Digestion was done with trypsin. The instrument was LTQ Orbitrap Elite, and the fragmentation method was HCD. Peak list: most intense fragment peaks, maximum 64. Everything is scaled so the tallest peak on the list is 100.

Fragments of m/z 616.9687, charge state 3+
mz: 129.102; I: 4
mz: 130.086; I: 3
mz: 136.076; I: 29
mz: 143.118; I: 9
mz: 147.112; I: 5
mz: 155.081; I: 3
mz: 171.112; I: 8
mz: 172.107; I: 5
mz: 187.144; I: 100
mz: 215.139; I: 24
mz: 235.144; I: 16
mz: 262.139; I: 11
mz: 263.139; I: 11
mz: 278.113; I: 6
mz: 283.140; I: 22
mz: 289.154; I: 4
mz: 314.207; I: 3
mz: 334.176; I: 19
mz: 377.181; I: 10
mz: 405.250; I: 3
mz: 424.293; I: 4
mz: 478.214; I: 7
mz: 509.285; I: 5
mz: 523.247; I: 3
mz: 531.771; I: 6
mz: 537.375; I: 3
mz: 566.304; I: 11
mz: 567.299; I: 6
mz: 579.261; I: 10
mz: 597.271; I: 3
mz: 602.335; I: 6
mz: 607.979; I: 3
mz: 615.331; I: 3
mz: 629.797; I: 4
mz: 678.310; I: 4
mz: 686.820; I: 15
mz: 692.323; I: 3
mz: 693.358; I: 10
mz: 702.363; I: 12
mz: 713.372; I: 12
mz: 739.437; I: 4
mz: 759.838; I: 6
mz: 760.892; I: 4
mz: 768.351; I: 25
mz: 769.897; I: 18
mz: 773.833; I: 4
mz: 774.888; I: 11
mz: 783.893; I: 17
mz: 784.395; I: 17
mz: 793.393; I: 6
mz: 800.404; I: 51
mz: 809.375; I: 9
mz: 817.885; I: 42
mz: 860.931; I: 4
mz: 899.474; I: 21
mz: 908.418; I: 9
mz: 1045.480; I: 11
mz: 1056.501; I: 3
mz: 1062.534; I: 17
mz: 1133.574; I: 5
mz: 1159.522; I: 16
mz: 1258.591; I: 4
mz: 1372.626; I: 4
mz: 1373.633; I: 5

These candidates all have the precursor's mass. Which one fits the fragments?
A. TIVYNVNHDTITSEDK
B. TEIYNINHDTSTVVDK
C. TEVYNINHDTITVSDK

A - TIVYNVNHDTITSEDK.

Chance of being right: 0.99
What each peak is: 129.102 y1-H2O; 130.086 y1-NH3; 136.076 Imm-Y; 147.112 y1; 187.144 a2; 215.139 b2; 235.144 internal VY-CO; 262.139 y2; 263.139 internal VY; 278.113 internal YN; 314.207 b3; 377.181 internal VYN; 478.214 y4; 523.247 y9(2+); 579.261 y5; 629.797 y11(2+); 678.310 y12-NH3(2+); 686.820 y12(2+); 759.838 y13-NH3(2+); 768.351 y13(2+); 793.393 y7; 809.375 y14-NH3(2+); 817.885 y14(2+); 908.418 y8; 1045.480 y9; 1056.501 b9; 1159.522 y10; 1258.591 y11; 1372.626 y12; 1373.633 y12 isotope